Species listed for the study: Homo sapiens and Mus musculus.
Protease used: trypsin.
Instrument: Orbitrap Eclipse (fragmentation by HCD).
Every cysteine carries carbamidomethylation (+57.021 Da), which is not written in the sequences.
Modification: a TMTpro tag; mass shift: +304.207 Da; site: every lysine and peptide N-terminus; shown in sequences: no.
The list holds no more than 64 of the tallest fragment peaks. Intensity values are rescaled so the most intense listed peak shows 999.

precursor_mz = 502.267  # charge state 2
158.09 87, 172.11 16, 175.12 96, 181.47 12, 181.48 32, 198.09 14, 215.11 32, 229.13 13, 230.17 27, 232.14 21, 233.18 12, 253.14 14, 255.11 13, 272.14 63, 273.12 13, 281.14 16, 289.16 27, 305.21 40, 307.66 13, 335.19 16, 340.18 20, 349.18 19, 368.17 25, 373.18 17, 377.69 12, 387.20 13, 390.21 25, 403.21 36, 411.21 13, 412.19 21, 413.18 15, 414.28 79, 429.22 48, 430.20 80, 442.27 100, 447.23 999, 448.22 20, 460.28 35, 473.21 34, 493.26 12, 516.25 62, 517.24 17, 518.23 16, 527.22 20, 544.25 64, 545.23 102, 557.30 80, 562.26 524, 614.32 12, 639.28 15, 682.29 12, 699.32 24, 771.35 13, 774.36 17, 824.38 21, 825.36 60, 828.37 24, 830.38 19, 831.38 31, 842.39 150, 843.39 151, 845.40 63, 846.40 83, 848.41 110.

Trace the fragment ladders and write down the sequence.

The uncharged mass of the precursor at m/z 502.267 (2+) is 1002.519 Da.

The y series is read from the C-terminus and starts from water plus a proton (19.018):
y1 175.12: +156.10 = R
y2 232.14: +57.02 = G
y3 289.16: +57.02 = G
y4 390.21: +101.05 = T
y5 447.23: +57.02 = G
y6 562.26: +115.03 = a mass that would fit D
Gap between the last y ion and the whole peptide (MH+): 441.27 = H with the terminal +304.21

b ladder (N-terminus first), start = proton (1.007):
b1 442.27: +441.26 = H with the terminal +304.21
b2 557.30: +115.03 = a mass that would fit D
b3 614.32: +57.02 = G

That gives H<gap 115.03>GTGGR; these steps do not settle the rest.

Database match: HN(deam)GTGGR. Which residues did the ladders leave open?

N(deam) accounts for the 115.03 gap (calc. 115.027).
Total: 1002.517 Da calculated, 1002.519 Da from the precursor.

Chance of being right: 0.99
Ions assigned:
175.12 y1
232.14 y2
289.16 y3
390.21 y4
447.23 y5
562.26 y6
442.27 b1
557.30 b2
614.32 b3
158.09 y1-NH3
215.11 y2-NH3
272.14 y3-NH3
373.18 y4-NH3
429.22 y5-H2O
430.20 y5-NH3
544.25 y6-H2O
545.23 y6-NH3
273.12 y6-NH3++
349.18 b4-H2O++
377.69 b5-H2O++
414.28 a1
493.26 precursor-H2O++
305.21 tag ion